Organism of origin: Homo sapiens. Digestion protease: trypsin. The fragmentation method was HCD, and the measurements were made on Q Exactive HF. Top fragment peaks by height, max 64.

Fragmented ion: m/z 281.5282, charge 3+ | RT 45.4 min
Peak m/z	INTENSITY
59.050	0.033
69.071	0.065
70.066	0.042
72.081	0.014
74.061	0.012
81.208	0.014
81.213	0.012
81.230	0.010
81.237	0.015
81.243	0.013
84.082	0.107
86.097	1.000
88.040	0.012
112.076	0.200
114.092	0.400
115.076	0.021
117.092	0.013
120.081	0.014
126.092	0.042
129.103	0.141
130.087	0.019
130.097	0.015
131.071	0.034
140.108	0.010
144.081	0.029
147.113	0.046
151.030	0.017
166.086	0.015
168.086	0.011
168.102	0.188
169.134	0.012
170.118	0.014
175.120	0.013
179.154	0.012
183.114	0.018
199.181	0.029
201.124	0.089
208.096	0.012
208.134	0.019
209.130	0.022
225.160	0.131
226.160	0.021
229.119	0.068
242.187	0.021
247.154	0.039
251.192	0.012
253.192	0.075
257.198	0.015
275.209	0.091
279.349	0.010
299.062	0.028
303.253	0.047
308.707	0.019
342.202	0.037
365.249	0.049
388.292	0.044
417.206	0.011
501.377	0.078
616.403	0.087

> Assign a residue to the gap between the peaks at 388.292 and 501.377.
That is a gap of 113.085, so it matches leucine or isoleucine (L/I) (residue mass 113.084).

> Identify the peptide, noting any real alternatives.
ILDLIKK
Match probability: 0.98
Competing matches: none

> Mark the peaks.
y1 at 147.113, y1++ at 74.061, y2 at 275.209, y3 at 388.292, y4 at 501.377, y4++ at 251.192, y5 at 616.403, y5++ at 308.707, y6++ at 365.249, b3 at 342.202, y1-H2O at 129.103, y1-NH3 at 130.087, y2-H2O at 257.198, a2 at 199.181, internal LD-CO at 201.124, internal LD at 229.119, internal IK at 242.187, immonium K-NH3 at 84.082, immonium L/I at 86.097, immonium D at 88.040

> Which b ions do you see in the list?
b3.

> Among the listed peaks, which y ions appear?
y1, y2, y3, y4, y5 and y6.

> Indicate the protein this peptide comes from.
Probable ATP-dependent RNA helicase DDX6 (DDX6, P26196), residues 226 to 232 (not unique: other genes encoding it, 2).

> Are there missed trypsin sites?
The chain stayed uncut after K6, which makes 1.